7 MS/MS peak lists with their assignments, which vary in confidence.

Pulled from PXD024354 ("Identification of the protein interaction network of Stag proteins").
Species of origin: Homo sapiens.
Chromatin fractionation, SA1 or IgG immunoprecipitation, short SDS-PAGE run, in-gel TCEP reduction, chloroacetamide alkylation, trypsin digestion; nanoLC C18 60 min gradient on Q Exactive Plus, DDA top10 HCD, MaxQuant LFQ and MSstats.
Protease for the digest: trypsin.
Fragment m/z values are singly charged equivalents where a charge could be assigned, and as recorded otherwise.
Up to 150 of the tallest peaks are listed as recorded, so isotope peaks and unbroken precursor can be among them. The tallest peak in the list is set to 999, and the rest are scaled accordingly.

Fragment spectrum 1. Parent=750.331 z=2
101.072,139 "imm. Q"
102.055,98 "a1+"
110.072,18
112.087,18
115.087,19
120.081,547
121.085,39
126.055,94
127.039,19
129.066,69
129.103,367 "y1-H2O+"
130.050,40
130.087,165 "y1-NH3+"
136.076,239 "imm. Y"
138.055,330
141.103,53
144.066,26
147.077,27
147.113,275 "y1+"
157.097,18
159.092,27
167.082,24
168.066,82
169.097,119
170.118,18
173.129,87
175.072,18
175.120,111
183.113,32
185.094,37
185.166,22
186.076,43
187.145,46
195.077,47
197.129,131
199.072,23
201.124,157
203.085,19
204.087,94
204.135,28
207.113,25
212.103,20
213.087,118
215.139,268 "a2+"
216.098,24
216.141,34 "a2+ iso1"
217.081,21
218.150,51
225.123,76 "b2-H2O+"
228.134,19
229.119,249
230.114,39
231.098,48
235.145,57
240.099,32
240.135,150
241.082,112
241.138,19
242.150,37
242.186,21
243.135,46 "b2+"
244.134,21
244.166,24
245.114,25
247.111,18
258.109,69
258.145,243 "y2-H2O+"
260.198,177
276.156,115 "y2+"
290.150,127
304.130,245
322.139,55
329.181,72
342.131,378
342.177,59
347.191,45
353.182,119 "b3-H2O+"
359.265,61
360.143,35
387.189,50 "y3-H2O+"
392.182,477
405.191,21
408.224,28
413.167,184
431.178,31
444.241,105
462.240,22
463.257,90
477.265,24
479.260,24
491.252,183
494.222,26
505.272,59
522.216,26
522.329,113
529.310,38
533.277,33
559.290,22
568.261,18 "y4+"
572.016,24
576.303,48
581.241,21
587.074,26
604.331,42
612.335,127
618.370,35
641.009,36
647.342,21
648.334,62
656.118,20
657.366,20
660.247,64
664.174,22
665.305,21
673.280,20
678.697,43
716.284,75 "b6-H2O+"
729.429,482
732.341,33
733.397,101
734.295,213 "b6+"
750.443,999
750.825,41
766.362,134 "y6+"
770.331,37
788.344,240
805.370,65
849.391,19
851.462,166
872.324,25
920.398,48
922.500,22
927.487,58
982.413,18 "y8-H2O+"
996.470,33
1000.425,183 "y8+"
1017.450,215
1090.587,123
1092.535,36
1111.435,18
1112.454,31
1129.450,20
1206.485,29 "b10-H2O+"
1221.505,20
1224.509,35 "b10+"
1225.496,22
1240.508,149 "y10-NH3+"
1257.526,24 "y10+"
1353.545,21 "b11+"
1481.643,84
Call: EIQEPDPTYEEK + a sodium ion in place of a proton (+21.982 Da) (site open)
Certainty: 40%
Alternatives: something unlisted (60%)

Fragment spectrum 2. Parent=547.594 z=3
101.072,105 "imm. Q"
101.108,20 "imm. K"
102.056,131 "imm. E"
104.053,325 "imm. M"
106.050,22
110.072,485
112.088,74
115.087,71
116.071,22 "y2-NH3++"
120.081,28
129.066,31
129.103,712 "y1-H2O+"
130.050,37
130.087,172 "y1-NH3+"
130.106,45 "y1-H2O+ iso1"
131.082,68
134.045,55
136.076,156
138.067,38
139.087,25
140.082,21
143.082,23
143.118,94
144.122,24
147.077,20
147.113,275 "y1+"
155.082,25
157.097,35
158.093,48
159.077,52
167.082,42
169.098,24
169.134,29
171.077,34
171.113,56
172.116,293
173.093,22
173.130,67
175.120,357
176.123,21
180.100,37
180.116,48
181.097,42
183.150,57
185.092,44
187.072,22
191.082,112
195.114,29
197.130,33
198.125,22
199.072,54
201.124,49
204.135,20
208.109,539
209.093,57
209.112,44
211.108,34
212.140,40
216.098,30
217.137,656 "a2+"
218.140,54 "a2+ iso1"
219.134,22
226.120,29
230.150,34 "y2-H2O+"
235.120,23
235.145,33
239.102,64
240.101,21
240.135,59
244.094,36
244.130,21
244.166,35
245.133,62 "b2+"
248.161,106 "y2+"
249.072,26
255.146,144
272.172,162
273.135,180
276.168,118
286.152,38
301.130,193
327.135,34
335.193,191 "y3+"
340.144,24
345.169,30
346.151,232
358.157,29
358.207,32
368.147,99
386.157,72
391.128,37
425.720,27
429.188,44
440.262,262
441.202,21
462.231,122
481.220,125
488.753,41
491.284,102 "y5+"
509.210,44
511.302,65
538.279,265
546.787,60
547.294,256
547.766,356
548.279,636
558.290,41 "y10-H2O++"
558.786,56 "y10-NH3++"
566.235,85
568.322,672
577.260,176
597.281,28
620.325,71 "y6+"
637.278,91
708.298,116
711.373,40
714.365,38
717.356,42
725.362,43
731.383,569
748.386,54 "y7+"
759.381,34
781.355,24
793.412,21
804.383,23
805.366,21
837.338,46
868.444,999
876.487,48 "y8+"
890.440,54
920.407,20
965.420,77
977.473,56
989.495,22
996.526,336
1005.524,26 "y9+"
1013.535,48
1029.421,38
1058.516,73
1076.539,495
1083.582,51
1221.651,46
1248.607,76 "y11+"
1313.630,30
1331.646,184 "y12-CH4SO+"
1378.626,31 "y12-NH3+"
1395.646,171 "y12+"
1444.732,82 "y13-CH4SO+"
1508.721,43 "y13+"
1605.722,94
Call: MIM(+15.99)DQEKQEGVSTK as its M+1 isotope
Certainty: 98%
Elemental formula: C66H114N18O26S2 | Calculated monoisotopic mass: 1638.7593 Da | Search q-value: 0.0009 | Protein: General transcription factor 3C polypeptide 1 (GTF3C1, Q12789)

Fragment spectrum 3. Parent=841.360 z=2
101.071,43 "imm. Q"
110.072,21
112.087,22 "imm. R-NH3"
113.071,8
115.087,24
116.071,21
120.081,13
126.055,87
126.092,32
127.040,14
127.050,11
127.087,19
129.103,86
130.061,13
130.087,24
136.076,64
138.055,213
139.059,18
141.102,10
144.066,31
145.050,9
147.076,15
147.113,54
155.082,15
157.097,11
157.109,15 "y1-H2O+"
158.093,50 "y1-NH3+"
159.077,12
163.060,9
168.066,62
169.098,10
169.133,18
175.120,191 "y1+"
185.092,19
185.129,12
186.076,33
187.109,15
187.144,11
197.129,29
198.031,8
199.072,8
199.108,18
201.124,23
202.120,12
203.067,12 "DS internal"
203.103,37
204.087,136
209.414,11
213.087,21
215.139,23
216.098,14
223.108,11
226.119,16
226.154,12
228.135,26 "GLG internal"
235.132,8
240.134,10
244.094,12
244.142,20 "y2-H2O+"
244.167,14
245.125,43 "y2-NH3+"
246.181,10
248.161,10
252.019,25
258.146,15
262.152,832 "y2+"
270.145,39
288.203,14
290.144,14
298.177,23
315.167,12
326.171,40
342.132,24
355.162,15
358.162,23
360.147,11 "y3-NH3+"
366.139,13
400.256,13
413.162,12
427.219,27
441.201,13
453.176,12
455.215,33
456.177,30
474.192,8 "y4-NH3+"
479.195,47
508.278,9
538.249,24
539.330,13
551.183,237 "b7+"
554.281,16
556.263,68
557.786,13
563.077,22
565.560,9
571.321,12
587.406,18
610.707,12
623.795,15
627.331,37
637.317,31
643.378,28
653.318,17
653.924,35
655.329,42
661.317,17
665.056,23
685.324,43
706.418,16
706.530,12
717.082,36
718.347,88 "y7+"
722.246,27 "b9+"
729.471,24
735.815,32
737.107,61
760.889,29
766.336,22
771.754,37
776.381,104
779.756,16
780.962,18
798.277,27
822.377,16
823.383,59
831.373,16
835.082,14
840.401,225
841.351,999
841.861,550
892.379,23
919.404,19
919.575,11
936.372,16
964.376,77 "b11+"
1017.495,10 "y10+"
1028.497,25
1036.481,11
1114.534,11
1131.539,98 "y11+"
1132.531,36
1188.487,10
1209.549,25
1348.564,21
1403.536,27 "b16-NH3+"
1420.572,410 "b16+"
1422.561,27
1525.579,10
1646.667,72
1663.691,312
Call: GGGGGQDNGLEGLGNDSR, carrying a sodium ion in place of a proton (+21.982 Da) at an undetermined site
Certainty: 40%
Alternatives: something unlisted (60%)

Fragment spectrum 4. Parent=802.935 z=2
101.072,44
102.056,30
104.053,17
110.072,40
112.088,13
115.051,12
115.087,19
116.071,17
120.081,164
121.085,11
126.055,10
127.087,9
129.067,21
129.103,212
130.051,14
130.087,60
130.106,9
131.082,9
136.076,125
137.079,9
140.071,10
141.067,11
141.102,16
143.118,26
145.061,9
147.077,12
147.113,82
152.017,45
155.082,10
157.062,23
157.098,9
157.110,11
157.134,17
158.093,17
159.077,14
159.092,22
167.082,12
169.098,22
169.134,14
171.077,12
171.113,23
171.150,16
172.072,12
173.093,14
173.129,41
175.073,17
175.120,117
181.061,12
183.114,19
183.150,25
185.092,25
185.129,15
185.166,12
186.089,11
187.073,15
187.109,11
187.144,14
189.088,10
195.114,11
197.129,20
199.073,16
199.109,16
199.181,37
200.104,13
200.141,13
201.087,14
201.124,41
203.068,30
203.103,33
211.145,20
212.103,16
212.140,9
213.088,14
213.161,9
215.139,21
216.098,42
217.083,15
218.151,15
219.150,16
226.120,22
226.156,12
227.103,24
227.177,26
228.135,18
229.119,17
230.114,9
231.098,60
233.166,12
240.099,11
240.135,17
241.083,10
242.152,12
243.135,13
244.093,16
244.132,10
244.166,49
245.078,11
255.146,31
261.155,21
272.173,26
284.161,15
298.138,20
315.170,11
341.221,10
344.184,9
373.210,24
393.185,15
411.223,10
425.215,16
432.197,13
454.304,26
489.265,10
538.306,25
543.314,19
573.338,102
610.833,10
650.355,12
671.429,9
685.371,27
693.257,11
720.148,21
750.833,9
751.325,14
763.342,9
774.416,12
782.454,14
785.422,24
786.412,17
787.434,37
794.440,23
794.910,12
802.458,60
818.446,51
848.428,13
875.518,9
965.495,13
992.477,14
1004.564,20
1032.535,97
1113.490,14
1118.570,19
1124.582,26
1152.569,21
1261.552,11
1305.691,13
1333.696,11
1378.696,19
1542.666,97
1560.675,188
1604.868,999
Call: no peptide assigned

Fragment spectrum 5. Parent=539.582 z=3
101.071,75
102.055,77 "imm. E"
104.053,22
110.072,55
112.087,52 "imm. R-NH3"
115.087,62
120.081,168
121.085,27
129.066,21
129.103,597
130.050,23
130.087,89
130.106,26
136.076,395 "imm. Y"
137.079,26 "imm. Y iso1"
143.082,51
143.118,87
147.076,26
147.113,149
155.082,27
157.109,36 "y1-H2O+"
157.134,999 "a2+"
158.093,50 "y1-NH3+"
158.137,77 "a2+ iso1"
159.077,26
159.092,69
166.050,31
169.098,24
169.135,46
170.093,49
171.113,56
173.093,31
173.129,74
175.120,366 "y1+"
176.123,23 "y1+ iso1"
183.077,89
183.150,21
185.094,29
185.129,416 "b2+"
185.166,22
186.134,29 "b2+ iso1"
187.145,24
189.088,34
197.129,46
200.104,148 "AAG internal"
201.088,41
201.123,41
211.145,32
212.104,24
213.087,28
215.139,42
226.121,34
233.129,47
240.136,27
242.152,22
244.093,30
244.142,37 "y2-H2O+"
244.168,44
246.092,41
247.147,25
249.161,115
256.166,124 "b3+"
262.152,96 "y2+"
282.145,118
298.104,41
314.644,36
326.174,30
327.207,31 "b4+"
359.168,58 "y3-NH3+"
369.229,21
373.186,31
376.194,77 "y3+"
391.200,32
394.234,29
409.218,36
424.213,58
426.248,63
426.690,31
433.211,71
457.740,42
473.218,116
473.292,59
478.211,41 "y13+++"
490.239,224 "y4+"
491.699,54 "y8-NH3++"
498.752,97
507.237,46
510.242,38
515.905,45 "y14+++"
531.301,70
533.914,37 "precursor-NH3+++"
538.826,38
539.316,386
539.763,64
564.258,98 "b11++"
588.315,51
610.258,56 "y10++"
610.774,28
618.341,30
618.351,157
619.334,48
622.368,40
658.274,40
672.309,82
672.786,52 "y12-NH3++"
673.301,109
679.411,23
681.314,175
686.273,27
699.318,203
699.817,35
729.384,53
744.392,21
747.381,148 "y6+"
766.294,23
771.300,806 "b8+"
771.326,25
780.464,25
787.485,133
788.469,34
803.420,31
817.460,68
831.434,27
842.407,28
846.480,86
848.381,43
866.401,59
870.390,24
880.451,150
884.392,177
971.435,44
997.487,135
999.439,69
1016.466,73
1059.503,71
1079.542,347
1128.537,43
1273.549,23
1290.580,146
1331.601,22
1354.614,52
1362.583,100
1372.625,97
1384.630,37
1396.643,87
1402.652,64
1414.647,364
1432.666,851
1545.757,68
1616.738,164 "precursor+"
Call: ALAAAGYDVEKNNSR plus a calcium ion in place of two protons (+37.947 Da), site not determined
Certainty: 90%

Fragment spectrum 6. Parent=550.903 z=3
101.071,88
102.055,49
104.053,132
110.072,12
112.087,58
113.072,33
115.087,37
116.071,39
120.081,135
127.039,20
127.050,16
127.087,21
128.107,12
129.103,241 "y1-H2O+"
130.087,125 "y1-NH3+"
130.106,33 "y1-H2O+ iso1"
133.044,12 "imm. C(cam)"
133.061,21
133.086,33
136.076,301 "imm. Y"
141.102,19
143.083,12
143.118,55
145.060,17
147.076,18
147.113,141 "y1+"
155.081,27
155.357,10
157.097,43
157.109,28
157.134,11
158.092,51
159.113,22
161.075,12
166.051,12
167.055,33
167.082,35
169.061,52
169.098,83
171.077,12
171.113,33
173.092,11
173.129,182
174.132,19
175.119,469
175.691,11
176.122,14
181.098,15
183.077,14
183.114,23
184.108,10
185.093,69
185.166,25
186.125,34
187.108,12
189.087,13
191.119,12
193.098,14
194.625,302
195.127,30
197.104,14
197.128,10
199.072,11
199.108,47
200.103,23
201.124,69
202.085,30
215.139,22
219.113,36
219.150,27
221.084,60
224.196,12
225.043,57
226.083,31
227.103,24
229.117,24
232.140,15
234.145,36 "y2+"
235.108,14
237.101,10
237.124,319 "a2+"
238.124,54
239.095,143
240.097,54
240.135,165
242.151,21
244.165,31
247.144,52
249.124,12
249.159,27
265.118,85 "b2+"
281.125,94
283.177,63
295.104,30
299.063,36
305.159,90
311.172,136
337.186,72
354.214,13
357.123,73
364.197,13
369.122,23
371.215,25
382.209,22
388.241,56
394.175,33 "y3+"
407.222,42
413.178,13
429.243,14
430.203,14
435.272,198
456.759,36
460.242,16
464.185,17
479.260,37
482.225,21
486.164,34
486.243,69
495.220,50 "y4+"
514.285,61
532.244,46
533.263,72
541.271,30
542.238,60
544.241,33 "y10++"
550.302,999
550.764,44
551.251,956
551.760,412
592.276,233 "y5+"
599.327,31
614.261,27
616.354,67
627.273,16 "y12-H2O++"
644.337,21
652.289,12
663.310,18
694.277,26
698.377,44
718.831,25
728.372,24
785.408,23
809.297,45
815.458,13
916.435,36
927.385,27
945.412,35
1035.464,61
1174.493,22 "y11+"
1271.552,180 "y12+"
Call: TYDPSGDSTLPTC(+57.02)SK and a sodium ion in place of a proton (+21.982 Da), position not fixed by the fragments
Certainty: 90%
Protein: Nucleolar protein 58 (NOP58, Q9Y2X3)

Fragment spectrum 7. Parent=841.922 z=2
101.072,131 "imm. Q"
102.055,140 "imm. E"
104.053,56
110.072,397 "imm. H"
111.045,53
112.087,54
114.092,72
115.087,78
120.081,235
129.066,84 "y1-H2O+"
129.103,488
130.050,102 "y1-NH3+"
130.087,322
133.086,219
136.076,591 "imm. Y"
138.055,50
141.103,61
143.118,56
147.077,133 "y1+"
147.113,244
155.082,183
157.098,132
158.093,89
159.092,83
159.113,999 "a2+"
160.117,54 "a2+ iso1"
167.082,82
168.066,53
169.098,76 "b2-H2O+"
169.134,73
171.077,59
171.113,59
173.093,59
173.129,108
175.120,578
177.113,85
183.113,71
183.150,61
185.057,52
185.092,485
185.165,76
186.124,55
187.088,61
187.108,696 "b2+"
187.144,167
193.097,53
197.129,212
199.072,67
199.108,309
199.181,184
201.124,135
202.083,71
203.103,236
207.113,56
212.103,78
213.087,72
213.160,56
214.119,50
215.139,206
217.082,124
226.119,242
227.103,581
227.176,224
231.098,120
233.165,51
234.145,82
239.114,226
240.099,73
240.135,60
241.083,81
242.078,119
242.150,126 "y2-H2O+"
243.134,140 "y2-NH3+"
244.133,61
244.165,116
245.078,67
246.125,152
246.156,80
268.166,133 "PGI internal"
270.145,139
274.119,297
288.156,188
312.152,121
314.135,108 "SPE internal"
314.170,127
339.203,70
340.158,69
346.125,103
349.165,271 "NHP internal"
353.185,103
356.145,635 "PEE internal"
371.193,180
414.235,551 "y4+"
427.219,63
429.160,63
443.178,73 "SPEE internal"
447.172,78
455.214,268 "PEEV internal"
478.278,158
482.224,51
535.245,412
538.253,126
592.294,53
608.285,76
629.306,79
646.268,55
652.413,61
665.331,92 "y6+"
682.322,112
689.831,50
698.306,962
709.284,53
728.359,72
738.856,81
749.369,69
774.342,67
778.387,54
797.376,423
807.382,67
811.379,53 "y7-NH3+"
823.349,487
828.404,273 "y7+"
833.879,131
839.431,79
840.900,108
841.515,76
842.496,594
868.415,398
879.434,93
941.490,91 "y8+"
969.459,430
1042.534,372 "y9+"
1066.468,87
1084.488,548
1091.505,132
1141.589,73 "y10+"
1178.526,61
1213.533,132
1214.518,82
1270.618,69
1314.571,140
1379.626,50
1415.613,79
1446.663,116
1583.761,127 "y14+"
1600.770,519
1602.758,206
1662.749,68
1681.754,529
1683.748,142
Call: VSPEEVTIYNHPGIQ
Certainty: 99%
Elemental formula: C75H115N19O25 | Calculated monoisotopic mass: 1681.8312 Da | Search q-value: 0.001 | Protein: Nuclear pore membrane glycoprotein 210 (NUP210, Q8TEM1)